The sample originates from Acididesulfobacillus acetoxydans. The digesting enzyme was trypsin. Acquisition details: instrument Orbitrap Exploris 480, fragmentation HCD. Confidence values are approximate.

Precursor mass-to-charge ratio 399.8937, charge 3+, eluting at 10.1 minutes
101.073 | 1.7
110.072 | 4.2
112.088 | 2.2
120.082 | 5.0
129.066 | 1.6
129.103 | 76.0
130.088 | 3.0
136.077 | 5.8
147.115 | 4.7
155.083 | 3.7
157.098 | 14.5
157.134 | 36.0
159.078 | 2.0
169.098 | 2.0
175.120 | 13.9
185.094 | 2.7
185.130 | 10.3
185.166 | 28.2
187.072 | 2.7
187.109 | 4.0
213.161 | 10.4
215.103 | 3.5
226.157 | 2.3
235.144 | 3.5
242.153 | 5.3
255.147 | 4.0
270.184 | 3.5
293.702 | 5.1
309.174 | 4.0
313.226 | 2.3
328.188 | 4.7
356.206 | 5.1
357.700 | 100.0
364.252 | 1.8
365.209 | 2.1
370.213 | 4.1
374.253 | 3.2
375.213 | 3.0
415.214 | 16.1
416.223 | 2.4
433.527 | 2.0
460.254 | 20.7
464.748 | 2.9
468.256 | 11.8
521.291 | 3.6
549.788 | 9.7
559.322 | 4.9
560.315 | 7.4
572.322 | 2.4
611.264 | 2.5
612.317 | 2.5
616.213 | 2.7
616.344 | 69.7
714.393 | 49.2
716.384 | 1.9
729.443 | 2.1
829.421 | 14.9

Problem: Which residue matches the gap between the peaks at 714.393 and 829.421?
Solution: It works out to 115.028, which fits aspartate (D) (residue mass 115.027).

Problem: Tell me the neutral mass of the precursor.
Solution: By the relation M = (m/z − 1.00728) × 3, M is 1196.659 Da.

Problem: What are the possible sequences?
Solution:
1) GVLVDPGGEAKR - 0.99

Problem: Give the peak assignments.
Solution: 112.09 R-NH3 immonium, 129.10 a2, 155.08 int. PG, 157.10 b2, 159.08 int. GE-CO, 175.12 y1, 185.17 int. VL-CO, 187.07 int. GE, 187.11 int. VD-CO, 213.16 int. VL, 215.10 int. VD, 270.18 b3, 309.17 y6^2, 328.19 int. LVD, 357.70 y7^2, 374.25 y3, 415.21 y8^2, 464.75 y9^2, 521.29 y10^2, 560.32 y5, 714.39 y7, 829.42 y8
Likely co-fragmented peptide: ALGVSTPR, 2+, precursor 400.74. Ions: 185.13 b2, 242.15 b3, 460.25 y4, 559.32 y5, 616.34 y6